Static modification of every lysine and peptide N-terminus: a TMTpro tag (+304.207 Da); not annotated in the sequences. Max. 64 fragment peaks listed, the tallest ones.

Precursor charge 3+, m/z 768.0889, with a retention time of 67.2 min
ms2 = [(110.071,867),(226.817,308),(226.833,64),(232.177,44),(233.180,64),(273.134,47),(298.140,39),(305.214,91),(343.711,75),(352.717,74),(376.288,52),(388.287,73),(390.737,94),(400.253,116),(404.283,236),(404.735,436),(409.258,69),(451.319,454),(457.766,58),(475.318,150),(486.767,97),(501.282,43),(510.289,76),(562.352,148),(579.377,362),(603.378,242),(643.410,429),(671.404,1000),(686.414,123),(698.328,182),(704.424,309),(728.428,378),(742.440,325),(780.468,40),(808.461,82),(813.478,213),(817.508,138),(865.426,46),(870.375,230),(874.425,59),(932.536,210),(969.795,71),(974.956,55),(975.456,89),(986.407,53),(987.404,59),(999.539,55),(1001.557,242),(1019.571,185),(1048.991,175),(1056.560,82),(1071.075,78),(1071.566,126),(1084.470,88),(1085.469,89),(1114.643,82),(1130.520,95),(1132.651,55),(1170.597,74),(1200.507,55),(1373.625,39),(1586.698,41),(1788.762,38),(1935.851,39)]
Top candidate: VAQTLDSINGGEAYQK (confident)
Elemental formula: C88[13C]14H166N22[15N]4O33
Precursor error: -0.6 ppm
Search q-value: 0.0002
Residues the ladder does not order: G11-E12
Marked peaks: [(305.214, "intact tag"), (376.288, "a1"), (404.283, "b1"), (451.319, "y1"), (475.318, "b2"), (562.352, "y2-NH3"), (579.377, "y2"), (603.378, "b3"), (686.414, "b4-H2O"), (704.424, "b4"), (742.440, "y3"), (813.478, "y4"), (817.508, "b5"), (932.536, "b6"), (999.539, "y6"), (1001.557, "b7-H2O"), (1019.571, "b7"), (1056.560, "y7"), (1114.643, "b8-H2O"), (1132.651, "b8"), (1170.597, "y8")]

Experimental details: Digested with trypsin. Mass spectrometer: Orbitrap Fusion Lumos.